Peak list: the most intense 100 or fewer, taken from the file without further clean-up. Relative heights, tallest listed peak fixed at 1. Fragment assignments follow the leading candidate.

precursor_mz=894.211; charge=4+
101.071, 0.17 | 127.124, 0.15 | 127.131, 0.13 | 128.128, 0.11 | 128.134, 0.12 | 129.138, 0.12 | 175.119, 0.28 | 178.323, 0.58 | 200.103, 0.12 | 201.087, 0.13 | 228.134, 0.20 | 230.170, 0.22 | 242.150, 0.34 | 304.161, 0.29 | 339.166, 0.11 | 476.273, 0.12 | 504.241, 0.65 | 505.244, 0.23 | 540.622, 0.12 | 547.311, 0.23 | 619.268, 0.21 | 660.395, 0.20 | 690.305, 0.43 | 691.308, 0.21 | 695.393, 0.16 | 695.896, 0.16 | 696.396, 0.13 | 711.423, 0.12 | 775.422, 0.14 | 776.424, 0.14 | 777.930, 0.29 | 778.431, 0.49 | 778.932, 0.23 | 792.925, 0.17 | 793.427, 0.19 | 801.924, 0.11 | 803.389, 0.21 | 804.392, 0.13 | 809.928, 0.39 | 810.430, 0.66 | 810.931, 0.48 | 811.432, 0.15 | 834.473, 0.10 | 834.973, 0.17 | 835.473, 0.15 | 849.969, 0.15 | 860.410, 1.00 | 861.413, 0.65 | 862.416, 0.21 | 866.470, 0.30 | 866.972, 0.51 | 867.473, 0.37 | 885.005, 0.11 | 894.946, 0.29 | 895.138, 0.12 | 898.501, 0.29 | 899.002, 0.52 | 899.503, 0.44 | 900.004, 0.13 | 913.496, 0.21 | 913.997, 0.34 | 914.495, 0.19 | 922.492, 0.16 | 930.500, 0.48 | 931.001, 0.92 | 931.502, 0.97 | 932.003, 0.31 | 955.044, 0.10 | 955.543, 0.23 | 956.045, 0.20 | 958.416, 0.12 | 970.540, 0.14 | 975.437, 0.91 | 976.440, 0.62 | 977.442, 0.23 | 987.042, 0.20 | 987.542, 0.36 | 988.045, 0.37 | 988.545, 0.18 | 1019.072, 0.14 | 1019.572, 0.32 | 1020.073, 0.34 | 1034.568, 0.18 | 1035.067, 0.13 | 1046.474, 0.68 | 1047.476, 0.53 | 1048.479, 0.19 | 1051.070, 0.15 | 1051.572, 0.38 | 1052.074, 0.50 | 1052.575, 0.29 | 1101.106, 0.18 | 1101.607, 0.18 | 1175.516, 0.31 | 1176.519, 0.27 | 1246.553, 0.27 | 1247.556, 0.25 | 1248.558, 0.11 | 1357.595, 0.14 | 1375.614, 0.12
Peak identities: 175.119 is y1 +R; 304.161 is y2 +E; 504.241 is y4 +AE; 619.268 is y5 +D; 690.305 is y6 +A; 803.389 is y7 +L; 860.410 is y8 +G; 975.437 is y9 +D; 1046.474 is y10 +A; 1175.516 is y11 +E; 1246.553 is y12 +A; 930.500 is b12++; 987.042 is b13++ +L; 958.416 is y9-NH3; 1357.595 is y13-NH3; 242.150 is int. GLA; 101.071 is Imm-Q; 230.170 is whole tag; 127.124 is reporter; 127.131 is reporter; 128.128 is reporter; 128.134 is reporter; 129.138 is reporter; 505.244 is y4 13C; 691.308 is y6 13C; 804.392 is y7 13C; 861.413 is y8 13C; 862.416 is y8 13C2; 931.001 is b12++ 13C; 931.502 is b12++ 13C2; 932.003 is b12++ 13C3; 976.440 is y9 13C; 977.442 is y9 13C2; 987.542 is b13++ 13C; 988.045 is b13++ 13C2; 988.545 is b13++ 13C3; 1047.476 is y10 13C; 1048.479 is y10 13C2; 1176.519 is y11 13C; 1247.556 is y12 13C; 1248.558 is y12 13C2
Peptide matches:
* [TMT6plex]-MVALMQEK[TMT6plex]NDLQLQVQAEADGLADAEER: 99%
Modified residues: a TMT 6/10/11-plex tag on the N-terminus and a TMT 6/10/11-plex tag on K8 | Molecular formula: C145[13C]8H255N39[15N]2O52S2 | Explained intensity: 51% | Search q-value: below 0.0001 | From protein: Myosin-4 (Myh4, Q5SX39) | Residues: 881-908 | Organism: Mus musculus | Stretches of unproven order: M1-Q12, Q14-Q16, A25-E26

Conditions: Species: Mus musculus. Experimental condition: strain: C57BL/6J; material: quadriceps muscle; extract: TiO2 phosphopeptide enrichment (acetyl-lysine flow-through); sex: male; mixed groups: young, aged, aged + Corylin, pooled reference. The proteins had been digested by trypsin. These spectra were measured on Orbitrap Fusion Lumos.